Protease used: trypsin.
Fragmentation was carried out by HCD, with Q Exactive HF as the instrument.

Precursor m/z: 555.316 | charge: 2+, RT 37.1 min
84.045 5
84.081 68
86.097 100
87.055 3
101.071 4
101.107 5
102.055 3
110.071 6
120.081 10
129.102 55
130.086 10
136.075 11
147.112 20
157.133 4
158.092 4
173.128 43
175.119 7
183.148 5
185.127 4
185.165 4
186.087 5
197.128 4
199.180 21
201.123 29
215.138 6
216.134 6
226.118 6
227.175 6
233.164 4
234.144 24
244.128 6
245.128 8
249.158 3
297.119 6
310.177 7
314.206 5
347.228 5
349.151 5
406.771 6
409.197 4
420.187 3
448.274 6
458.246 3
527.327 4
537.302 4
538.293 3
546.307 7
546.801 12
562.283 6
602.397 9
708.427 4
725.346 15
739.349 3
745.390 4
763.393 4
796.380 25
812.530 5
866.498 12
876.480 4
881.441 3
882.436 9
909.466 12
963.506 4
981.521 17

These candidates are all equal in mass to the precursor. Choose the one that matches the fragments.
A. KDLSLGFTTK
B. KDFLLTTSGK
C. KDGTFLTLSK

KDGTFLTLSK, listed as C.

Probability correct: 0.99
Labelled peaks: y1 = 147.112, y2 = 234.144, y3 = 347.228, y4 = 448.274, y6 = 708.427, y8 = 866.498, y9 = 981.521, b2 = 244.128, b7 = 763.393, b8 = 876.480, b9 = 963.506, y1-H2O = 129.102, y1-NH3 = 130.086, b2-H2O = 226.118, b7-H2O = 745.390, a1 = 101.107, a2 = 216.134, prec-H2O++ = 546.307, prec-NH3++ = 546.801, imm. K-NH3 = 84.081, imm. L/I = 86.097, imm. F = 120.081